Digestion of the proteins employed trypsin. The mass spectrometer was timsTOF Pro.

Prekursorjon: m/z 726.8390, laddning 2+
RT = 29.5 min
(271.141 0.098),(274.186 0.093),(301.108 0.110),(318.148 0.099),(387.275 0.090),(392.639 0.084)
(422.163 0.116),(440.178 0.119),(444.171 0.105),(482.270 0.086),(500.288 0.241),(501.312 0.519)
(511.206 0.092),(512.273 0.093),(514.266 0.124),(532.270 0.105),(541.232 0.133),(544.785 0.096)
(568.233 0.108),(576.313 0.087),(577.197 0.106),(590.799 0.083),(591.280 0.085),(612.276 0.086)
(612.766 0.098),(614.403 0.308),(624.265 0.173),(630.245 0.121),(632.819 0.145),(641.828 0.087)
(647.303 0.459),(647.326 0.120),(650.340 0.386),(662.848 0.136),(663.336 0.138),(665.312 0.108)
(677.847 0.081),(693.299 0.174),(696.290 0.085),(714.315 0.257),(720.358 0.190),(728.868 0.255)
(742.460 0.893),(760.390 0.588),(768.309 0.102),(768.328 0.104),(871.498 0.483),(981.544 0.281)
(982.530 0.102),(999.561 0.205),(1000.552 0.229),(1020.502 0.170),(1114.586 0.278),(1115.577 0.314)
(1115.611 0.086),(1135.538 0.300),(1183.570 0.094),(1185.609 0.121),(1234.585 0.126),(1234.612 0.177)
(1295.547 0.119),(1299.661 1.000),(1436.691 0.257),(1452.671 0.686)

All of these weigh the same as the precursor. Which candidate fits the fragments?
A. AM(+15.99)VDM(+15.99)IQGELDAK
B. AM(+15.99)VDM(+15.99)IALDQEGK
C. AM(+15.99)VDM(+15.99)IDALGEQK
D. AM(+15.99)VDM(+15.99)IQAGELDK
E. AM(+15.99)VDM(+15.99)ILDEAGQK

Answer E: AM(+15.99)VDM(+15.99)ILDEAGQK. Per candidate, the matched b and y ions number 6 for A, 6 for B, 6 for C, 6 for D and 8 for E.

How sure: 0.99
Ion assignments: 318.148 b3 | 514.266 y5-H2O | 532.270 y5 | 647.303 y6 | 693.299 b6 | 760.390 y7 | 1020.502 y9 | 1135.538 y10 | 1234.585 y11 | 1452.671 prec